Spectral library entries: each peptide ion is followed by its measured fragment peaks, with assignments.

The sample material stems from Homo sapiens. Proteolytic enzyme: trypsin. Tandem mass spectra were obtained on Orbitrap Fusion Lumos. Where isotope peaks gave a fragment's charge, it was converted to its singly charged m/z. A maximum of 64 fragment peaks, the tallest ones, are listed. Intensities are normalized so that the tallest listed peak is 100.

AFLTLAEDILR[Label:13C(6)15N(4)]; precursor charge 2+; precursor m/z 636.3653
112.774 ... 1
117.566 ... 1
120.081 ... 9 [imm(F)]
133.086 ... 3
141.948 ... 1
154.040 ... 2
182.596 ... 2
183.470 ... 2
185.127 ... 4 [y(1)]
187.144 ... 5 [int(LT-CO)]
190.208 ... 2
191.118 ... 32 [a(2)]
200.139 ... 3
215.139 ... 9 [int(LT)]
215.725 ... 2
216.170 ... 2
219.113 ... 43 [b(2)]
239.100 ... 2
239.162 ... 3
257.537 ... 2
259.086 ... 2
287.177 ... 2
293.618 ... 2
298.212 ... 2 [y(2)]
310.213 ... 2
332.197 ... 15 [b(3)]
344.197 ... 3
353.566 ... 2
405.249 ... 2 [a(4)]
411.298 ... 5 [y(3)]
415.234 ... 13 [b(4)-H2O]
433.245 ... 10 [b(4)]
526.324 ... 8 [y(4)]
528.318 ... 6 [b(5)-H2O]
655.365 ... 20 [y(5)]
725.399 ... 5
726.403 ... 77 [y(6)]
837.591 ... 3
839.487 ... 73 [y(7)]
922.525 ... 2 [y(8)-H2O]
931.124 ... 2
940.534 ... 100 [y(8)]
1035.605 ... 13 [y(9)-H2O]
1044.558 ... 3
1053.618 ... 47 [y(9)]
1163.438 ... 2
1253.714 ... 14
Reliability: firm

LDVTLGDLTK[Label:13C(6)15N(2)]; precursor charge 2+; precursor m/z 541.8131
110.071 ... 5
120.081 ... 9
129.102 ... 12
130.086 ... 4
136.076 ... 12
137.103 ... 3
137.117 ... 6 [y(1)-H2O]
147.112 ... 4
155.127 ... 6 [y(1)]
157.134 ... 5
173.128 ... 5
175.119 ... 3
183.113 ... 5
185.092 ... 12
185.128 ... 8
185.165 ... 40
199.180 ... 7
201.123 ... 16 [a(2)]
209.092 ... 3
213.160 ... 29
218.150 ... 3
226.118 ... 5
227.175 ... 4
228.134 ... 6
229.118 ... 25 [b(2)]
256.129 ... 16
284.197 ... 11
286.176 ... 3
298.140 ... 3
305.133 ... 3
327.167 ... 3
347.677 ... 16
357.213 ... 4
359.193 ... 33
411.225 ... 8 [b(4)-H2O]
457.241 ... 5
458.261 ... 8
470.298 ... 6
474.267 ... 5
524.249 ... 4
524.292 ... 3
532.757 ... 5
573.290 ... 12
584.352 ... 9
587.352 ... 11
604.810 ... 3
609.258 ... 7
626.387 ... 19
654.393 ... 30 [y(6)]
658.390 ... 4
686.373 ... 22
692.357 ... 6
722.342 ... 7
741.414 ... 3
755.438 ... 79 [y(7)]
773.417 ... 14
799.458 ... 30
826.467 ... 18
854.508 ... 55 [y(8)]
870.495 ... 100
969.539 ... 30 [y(9)]
983.581 ... 11
1081.530 ... 39
1379.672 ... 12
Reliability: firm

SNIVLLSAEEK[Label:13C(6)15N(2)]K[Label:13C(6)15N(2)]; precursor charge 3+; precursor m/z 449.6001
110.072 ... 6
115.051 ... 5
129.103 ... 18
136.076 ... 13
137.104 ... 7
137.117 ... 14 [y(1)-H2O]
143.118 ... 6
155.082 ... 9
155.127 ... 23 [y(1)]
157.061 ... 10
183.077 ... 7
185.056 ... 6 [b(2)-NH3]
185.165 ... 34
187.144 ... 8
199.181 ... 24
200.140 ... 13
202.083 ... 47 [b(2)]
213.160 ... 22
216.113 ... 6
227.176 ... 8
228.135 ... 6
249.160 ... 5
268.212 ... 15
270.145 ... 24
277.155 ... 6
282.181 ... 5
291.236 ... 9 [y(2)]
311.172 ... 30
315.167 ... 10 [b(3)]
326.245 ... 6 [int(IVL)]
339.167 ... 16
345.014 ... 7
359.241 ... 6
361.026 ... 50
363.024 ... 53
369.214 ... 26
395.694 ... 5
431.088 ... 7
431.193 ... 8
431.275 ... 20
433.085 ... 11
441.271 ... 87
451.268 ... 9
452.249 ... 6
544.359 ... 47
549.321 ... 7 [y(4)]
614.330 ... 20
620.359 ... 15 [y(5)]
622.366 ... 8
670.344 ... 10
672.404 ... 9
685.375 ... 13
700.449 ... 28
706.390 ... 8
707.391 ... 100 [y(6)]
727.413 ... 8
737.353 ... 8
771.485 ... 10
804.386 ... 5
808.389 ... 38
820.475 ... 74 [y(7)]
880.373 ... 64
933.559 ... 72 [y(8)]
1032.630 ... 16 [y(9)]
Reliability: firm